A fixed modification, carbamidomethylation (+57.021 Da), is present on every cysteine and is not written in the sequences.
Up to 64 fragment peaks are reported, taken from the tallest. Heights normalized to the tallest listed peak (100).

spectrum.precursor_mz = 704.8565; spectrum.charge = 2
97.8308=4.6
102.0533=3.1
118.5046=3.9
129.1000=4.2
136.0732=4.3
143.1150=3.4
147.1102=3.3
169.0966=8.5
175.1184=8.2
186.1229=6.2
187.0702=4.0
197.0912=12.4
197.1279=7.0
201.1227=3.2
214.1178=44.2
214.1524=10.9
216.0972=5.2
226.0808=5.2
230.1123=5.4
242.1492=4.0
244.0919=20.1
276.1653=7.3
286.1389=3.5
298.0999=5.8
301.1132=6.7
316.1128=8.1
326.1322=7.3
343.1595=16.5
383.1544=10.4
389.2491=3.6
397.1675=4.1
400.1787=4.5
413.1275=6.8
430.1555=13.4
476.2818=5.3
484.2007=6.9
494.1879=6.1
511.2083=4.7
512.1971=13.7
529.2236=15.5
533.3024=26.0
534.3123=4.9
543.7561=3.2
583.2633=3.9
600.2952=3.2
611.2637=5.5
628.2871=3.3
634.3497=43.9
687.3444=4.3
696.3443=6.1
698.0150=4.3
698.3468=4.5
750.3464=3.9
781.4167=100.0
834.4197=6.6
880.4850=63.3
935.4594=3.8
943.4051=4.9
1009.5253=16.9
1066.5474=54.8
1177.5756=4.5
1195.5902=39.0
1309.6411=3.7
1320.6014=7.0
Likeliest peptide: VNEGEVFTGSITR
Est. probability: 99%
Mods: none; Elemental formula: C60H97N17O22; Error: -0.7 ppm; Matched intensity: 82%; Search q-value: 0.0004; Neutral mass: 1407.698 Da; Residues whose order the peaks leave open: none
Marked peaks: [(175.1184, "y1"), (276.1653, "y2"), (389.2491, "y3"), (476.2818, "y4"), (533.3024, "y5"), (634.3497, "y6"), (781.4167, "y7"), (880.4850, "y8"), (1009.5253, "y9"), (1066.5474, "y10"), (1195.5902, "y11"), (1309.6411, "y12"), (214.1178, "b2"), (343.1595, "b3"), (400.1787, "b4"), (529.2236, "b5"), (628.2871, "b6"), (1177.5756, "y11-H2O"), (197.0912, "b2-NH3"), (326.1322, "b3-NH3"), (383.1544, "b4-NH3"), (511.2083, "b5-H2O"), (512.1971, "b5-NH3"), (611.2637, "b6-NH3"), (186.1229, "a2"), (600.2952, "a6"), (696.3443, "precursor-NH3²⁺"), (187.0702, "int. EG"), (201.1227, "int. SI"), (216.0972, "int. NE-CO"), (226.0808, "int. NE-H2O"), (244.0919, "int. NE"), (286.1389, "int. GEV"), (298.0999, "int. EGE-H2O"), (301.1132, "int. NEG"), (316.1128, "int. EGE"), (430.1555, "int. NEGE"), (102.0533, "Imm-E")]

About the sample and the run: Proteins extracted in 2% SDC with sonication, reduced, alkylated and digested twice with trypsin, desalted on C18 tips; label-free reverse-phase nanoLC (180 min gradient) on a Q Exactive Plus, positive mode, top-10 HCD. The sample: organism: Synechococcus; treatment: cyanophage infection. The protease used was trypsin. Fragmentation mode: HCD.